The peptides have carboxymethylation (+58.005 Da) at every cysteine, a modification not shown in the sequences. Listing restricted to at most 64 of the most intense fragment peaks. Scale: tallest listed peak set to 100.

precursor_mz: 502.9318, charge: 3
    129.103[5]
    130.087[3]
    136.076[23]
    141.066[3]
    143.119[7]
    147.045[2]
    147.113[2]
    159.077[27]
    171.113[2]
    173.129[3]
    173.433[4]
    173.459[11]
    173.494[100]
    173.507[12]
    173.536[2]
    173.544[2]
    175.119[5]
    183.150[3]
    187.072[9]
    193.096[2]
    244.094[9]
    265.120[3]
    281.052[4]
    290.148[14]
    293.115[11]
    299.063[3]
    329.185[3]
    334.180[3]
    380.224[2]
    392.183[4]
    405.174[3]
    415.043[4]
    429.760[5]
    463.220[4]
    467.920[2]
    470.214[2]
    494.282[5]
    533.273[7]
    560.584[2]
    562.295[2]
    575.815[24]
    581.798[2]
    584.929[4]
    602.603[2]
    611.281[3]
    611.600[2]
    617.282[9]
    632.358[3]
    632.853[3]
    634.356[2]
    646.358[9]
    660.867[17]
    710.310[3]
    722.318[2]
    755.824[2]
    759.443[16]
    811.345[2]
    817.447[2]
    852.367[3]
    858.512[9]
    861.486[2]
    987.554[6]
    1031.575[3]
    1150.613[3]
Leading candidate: DAGIYEVILKDDR - confident
Mods: none | Formula: C66H107N17O23 | Calculated mass: 1505.7726 Da | Precursor error: +0.7 ppm | Explained intensity: 51% | Observed mass: 1505.774 Da | Stretches of unproven order: D1-A2
Assignments:
imm(Y): 136.076
int(GI-CO): 143.119
a(2): 159.077
int(GI): 171.113
y(1): 175.119
b(2): 187.072
b(3): 244.094
int(YE-CO): 265.120
y(2): 290.148
int(YE): 293.115
int(GIY): 334.180
y(6)^2+: 380.224
int(YEV): 392.183
y(3): 405.174
y(7)^2+: 429.760
int(GIYE): 463.220
y(8)^2+: 494.282
y(4): 533.273
y(9)^2+: 575.815
y(10)^2+: 632.358
y(5): 646.358
y(11)^2+: 660.867
y(6): 759.443
y(7): 858.512
y(8): 987.554
y(9): 1150.613

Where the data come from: Taxonomy: Sus scrofa. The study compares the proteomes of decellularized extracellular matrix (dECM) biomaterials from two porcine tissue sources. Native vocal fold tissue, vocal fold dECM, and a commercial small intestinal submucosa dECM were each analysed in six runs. Vocal fold dECM made by NaCl lysis, nuclease and isopropanol washes, then cryomilling. Lysates run as a single stacking gel band, reduced with DTT, alkylated with iodoacetic acid, trypsin digested. Nano-LC C18 3 h gradient, Orbitrap Fusion, HCD top speed. Conditions of this sample: material: vocal fold; treatment: decellularized. Protease: trypsin. These spectra were measured on Orbitrap Fusion.